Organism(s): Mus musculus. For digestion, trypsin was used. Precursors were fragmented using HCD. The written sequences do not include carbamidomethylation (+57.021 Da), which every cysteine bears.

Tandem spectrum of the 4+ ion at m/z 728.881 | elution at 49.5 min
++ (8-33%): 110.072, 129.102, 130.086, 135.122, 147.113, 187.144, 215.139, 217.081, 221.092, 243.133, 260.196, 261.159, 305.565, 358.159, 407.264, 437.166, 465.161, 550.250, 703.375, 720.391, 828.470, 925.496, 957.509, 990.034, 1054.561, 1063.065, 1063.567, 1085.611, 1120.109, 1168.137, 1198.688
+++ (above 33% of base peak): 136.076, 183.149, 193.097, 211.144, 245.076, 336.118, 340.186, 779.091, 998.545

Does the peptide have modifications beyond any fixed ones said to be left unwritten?
No modification to report.

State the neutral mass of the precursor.
Subtract 1.00728 from the m/z and multiply the result by 4: 2911.495 Da.

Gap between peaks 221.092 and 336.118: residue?
Difference 115.026, in line with aspartate (D) (residue mass 115.027).

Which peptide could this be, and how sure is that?
GYDEIPLEPNDKTEILKEGNHLFLK (high, 99%)

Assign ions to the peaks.
110.072: H immonium, 129.102: y1-H2O, 130.086: y1-NH3, 136.076: Y immonium, 147.113: y1, 183.149: int(IP-CO), 193.097: a2, 211.144: int(IP), 215.139: int(EI-CO), 217.081: int(DE-CO), 221.092: b2, 243.133: int(EI), 245.076: int(DE), 260.196: y2, 261.159: int(LF), 336.118: b3, 340.186: int(EIP), 358.159: int(DEI), 407.264: y3, 437.166: a4, 465.161: b4, 779.091: y20(3+), 828.470: y7, 957.509: y8, 990.034: y17-NH3(2+), 998.545: y17(2+), 1054.561: y18-NH3(2+), 1063.065: y18(2+), 1063.567: y18(2+) 13C, 1085.611: y9, 1168.137: y20(2+), 1198.688: y10